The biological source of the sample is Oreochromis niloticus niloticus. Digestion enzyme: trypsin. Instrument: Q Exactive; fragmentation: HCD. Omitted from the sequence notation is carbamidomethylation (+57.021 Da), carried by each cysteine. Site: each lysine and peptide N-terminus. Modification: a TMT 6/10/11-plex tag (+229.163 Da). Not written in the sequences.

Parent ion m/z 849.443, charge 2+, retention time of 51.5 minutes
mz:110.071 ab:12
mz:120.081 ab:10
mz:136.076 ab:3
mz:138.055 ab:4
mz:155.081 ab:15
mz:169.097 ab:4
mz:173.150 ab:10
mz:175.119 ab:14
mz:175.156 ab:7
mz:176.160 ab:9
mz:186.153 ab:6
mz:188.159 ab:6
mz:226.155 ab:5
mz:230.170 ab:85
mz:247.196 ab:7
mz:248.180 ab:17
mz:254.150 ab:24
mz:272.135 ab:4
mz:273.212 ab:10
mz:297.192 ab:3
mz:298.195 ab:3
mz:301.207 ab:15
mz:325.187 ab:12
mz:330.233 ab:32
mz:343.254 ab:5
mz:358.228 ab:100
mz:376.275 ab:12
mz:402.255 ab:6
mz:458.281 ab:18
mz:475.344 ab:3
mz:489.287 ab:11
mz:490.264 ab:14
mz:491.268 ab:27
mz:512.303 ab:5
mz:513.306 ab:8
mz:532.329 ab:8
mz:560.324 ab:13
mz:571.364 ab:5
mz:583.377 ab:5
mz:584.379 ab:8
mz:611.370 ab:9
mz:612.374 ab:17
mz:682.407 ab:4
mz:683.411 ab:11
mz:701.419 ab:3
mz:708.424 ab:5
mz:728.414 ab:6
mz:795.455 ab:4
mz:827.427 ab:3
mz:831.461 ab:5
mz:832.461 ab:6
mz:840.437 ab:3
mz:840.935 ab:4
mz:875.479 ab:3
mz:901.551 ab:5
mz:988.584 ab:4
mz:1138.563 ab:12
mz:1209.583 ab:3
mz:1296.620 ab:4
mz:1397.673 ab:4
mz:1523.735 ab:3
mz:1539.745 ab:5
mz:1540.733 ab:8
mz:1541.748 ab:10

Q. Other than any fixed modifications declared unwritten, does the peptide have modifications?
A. No, there is none to report.

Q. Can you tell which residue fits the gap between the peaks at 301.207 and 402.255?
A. The match is threonine (T): gap 101.048, residue mass 101.048.

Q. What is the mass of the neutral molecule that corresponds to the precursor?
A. 1696.871 Da, obtained as 2 × (m/z − 1.00728).

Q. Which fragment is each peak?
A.
120.081  imm. F
175.119  y1
230.170  tag ion
272.135  y2-NH3
273.212  a1
301.207  b1
402.255  b2
489.287  b3
532.329  a4
560.324  b4
728.414  b6
840.437  precursor-H2O^2
840.935  precursor-NH3^2
875.479  b7
1138.563  y10
1296.620  y12
1397.673  y13

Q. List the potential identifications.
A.
  ATSAPAFTFGQTNR - confident, 99%